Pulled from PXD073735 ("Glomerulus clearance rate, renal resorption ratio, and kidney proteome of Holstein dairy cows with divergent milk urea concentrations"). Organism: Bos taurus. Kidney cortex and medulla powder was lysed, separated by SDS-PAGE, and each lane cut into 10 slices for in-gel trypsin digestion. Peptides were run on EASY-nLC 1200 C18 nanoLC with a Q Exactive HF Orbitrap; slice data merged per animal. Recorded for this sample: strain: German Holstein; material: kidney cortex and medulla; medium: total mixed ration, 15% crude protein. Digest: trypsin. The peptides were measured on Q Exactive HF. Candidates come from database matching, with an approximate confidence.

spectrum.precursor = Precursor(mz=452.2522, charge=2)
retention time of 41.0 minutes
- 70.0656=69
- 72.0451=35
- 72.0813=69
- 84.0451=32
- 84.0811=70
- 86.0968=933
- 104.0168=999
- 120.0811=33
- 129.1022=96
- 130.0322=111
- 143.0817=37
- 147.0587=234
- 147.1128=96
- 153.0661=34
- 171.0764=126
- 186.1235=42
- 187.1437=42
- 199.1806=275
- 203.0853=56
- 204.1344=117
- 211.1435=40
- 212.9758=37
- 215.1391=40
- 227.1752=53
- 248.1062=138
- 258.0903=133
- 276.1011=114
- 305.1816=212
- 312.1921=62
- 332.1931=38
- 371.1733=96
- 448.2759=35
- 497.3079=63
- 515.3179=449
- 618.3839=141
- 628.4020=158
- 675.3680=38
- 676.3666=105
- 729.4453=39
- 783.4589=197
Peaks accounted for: y1 (147.1128) | y2 (204.1344) | y3 (305.1816) | y5 (515.3179) | y6 (628.4020) | y7 (729.4453) | b2 (276.1011) | y1-H2O (129.1022) | y2-H2O (186.1235) | y5-H2O (497.3079) | b2-H2O (258.0903) | b3-H2O (371.1733) | a1 (147.0587) | a2 (248.1062) | internal TL-CO (187.1437) | internal LP (211.1435) | internal TL (215.1391) | internal TLP (312.1921) | P immonium (70.0656) | K-NH3 immonium (84.0811) | L/I immonium (86.0968)
Proposed peptide: C(+71.04)TLPLTGK - 99%
Formula: C39H70N10O12S
Precursor mass error: +0.3 ppm
Share of listed intensity explained: 57%
Cleavages seen: 6 of 7
Protein's organism: Bos taurus
Observed mass: 902.490 Da
Order taken from the database: P4-L5